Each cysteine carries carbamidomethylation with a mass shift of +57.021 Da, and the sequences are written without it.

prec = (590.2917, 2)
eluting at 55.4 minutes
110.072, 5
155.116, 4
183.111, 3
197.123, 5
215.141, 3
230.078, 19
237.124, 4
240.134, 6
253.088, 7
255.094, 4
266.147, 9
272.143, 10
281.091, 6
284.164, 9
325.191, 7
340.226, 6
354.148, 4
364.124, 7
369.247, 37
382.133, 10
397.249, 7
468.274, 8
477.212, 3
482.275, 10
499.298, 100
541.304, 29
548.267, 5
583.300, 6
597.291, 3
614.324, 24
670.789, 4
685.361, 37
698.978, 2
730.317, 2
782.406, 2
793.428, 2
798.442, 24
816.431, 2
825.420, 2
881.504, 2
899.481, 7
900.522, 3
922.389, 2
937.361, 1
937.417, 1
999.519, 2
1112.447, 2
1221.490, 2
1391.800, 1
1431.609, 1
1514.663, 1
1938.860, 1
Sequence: S(+79.97)LTLADPLNR
Match confidence: almost certain, 99%
Molecular formula: C47H83N14O19P | Cleavages seen: 5 of 9
Peak labels: 183.111: b2-H3PO4 | 281.091: b2 | 284.164: b3-H3PO4 | 354.148: a3 | 364.124: b3-H2O | 382.133: b3 | 397.249: b4-H3PO4 | 468.274: b5-H3PO4 | 477.212: b4-H2O | 482.275: y4-NH3 | 499.298: y4 | 541.304: precursor-H3PO4^2+ | 583.300: b6-H3PO4 | 597.291: y5-NH3 | 614.324: y5 | 685.361: y6 | 798.442: y7 | 899.481: y8

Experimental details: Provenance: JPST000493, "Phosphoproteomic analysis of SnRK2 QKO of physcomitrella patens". Sample details: organism: Physcomitrella patens. Digestion protease: trypsin. What were the spectra measured on? TripleTOF 5600.